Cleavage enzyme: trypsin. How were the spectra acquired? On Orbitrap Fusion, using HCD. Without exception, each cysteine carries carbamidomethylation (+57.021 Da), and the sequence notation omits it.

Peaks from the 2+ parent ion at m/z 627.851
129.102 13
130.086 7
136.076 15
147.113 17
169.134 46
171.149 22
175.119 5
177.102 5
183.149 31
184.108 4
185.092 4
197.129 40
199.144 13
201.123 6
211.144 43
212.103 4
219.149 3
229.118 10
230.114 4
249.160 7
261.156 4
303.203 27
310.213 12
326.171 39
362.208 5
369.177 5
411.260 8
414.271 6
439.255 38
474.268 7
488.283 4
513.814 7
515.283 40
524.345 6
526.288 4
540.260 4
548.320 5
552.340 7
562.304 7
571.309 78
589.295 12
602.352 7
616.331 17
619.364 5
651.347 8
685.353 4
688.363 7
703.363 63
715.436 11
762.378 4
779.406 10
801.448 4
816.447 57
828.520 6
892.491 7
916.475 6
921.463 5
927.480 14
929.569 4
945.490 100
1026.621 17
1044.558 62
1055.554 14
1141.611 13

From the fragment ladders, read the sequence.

From precursor m/z 627.851 and charge 2+, the neutral mass comes to 1253.687 Da.

y series, C-terminal end first, starting from the mass of water plus a proton (19.018):
y1 147.113: +128.095 = K
y? 303.203: +156.090 = a gap consistent with R, or G + V
y? 515.283: +212.080 = a gap consistent with D + P
y? 616.331: +101.048 = T
y? 703.363: +87.032 = S
y? 816.447: +113.084 = L/I
y? 945.490: +129.043 = E
y? 1044.558: +99.068 = V
y? 1141.611: +97.053 = P
The gap from the last y ion to the whole peptide (MH+) is 113.08, which corresponds to L/I

Reading from the N-terminal end, the b series starts at a proton (1.007):
b2 211.144: +210.137 = a gap consistent with L/I + P
b3 310.213: +99.069 = V
b4 439.255: +129.042 = E
b5 552.340: +113.085 = L/I

Combined: LPVELST<gap 212.080><gap 156.090>K. These steps give only the mass of each gap. L = Leu or Ile.

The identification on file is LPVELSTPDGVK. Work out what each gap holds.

212.080 Da is PD, whose residues add up to 212.080.
156.090 Da is GV, whose residues add up to 156.090.
The whole peptide comes to 1253.687 Da, against 1253.687 measured.

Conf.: firm, 99%
Labelled peaks:
129.102: y1-H2O
130.086: y1-NH3
147.113: y1
169.134: PV-CO internal
183.149: a2
197.129: PV internal
201.123: LS internal
211.144: b2
229.118: VE internal
303.203: y3
310.213: b3
326.171: PVE internal
369.177: PDGV internal
411.260: a4
439.255: b4
515.283: y5
524.345: a5
526.288: PVELS internal
552.340: b5
562.304: y11-H2O 2+
571.309: y11 2+
616.331: y6
685.353: y7-H2O
703.363: y7
816.447: y8
927.480: y9-H2O
945.490: y9
1044.558: y10
1141.611: y11
Looks chimeric with: NKDHVEQIDLVDAVER (3+), giving y1 175.119, y4 474.268, y5 589.295, y6 688.363, y7 801.448, y8 916.475